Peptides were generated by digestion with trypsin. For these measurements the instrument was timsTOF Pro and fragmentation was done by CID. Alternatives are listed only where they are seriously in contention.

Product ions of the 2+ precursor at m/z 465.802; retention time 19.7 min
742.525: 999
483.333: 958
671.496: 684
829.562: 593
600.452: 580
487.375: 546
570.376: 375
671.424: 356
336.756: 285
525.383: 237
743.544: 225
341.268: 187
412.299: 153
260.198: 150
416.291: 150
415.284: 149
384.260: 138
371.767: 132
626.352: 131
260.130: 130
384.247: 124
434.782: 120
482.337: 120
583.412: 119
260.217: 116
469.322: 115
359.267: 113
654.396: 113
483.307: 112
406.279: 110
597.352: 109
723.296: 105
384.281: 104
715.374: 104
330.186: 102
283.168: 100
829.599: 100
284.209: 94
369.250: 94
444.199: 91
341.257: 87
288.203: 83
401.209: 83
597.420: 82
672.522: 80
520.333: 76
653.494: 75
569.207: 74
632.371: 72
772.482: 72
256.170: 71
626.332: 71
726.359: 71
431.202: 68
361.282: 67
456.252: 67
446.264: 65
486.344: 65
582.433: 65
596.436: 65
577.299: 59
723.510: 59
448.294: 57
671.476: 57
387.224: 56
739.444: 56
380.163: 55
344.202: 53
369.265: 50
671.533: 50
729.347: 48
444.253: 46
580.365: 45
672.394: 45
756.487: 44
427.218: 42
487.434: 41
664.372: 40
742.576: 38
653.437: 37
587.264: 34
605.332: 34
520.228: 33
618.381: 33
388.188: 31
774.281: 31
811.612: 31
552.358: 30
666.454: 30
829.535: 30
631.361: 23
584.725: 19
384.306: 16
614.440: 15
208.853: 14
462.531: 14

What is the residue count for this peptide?
9 residues.

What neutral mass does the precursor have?
Mass (neutral) 929.589 Da, computed as (m/z − 1.00728) × 2.

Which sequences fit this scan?
TSAAIKVLK
Probability correct: 0.99

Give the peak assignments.
internal AAI 256.170
b3 260.130
y2 260.198
y3-18 341.257
y3 359.267
y7^2 371.767
b8-17^2 384.247
y8-18^2 406.279
internal AIKV 412.299
y8^2 415.284
b5 444.253
y4 487.375
y5-17 583.412
y5 600.452
b7-17 654.396
b7 671.424
y6 671.476
y7 742.525
y8 829.562